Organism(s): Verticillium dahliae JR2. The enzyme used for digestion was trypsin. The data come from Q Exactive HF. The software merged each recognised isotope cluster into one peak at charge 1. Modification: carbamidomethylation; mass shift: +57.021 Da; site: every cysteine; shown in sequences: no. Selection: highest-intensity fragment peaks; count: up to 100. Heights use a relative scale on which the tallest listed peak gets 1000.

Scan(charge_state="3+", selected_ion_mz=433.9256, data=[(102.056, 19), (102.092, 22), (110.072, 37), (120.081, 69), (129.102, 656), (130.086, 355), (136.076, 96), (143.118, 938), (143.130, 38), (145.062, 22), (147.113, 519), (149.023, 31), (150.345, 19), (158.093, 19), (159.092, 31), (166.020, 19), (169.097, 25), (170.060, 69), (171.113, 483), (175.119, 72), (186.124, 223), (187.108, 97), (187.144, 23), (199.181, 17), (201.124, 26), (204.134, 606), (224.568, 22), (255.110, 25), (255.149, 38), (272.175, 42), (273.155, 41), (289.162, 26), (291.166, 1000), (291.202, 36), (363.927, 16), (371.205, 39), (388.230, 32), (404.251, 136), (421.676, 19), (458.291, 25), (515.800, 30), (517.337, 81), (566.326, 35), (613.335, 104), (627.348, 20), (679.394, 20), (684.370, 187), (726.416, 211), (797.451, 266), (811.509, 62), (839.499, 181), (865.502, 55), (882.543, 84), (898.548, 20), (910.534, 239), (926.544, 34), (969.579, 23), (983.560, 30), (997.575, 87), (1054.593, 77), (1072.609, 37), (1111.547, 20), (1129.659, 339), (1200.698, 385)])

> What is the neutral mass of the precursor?
From (m/z − 1.00728) × 3 we get 1298.755 Da.

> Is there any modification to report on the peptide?
Modifications to report: none.

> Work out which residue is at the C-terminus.
The residue is lysine (K).

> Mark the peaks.
102.056 → imm E
129.102 → y1-H2O
130.086 → y1-NH3
143.118 → a2
145.062 → SG internal
147.113 → y1
171.113 → b2
186.124 → y2-H2O
187.108 → y2-NH3
201.124 → IS internal
204.134 → y2
273.155 → y3-H2O
291.166 → y3
371.205 → VDR internal
404.251 → y4
515.800 → y9 2+
517.337 → y5
1129.659 → y10
1200.698 → y11

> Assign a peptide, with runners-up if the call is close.
VAVDRIELISGK, 99%

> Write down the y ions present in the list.
y1, y2, y3, y4, y5, y9, y10 and y11.

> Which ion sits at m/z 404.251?
mz=404.251; ion=y4; description=the last 4 residues (ISGK), charge 1+

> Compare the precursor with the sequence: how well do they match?
A theoretical m/z of 433.9259 puts the error at -0.6 ppm.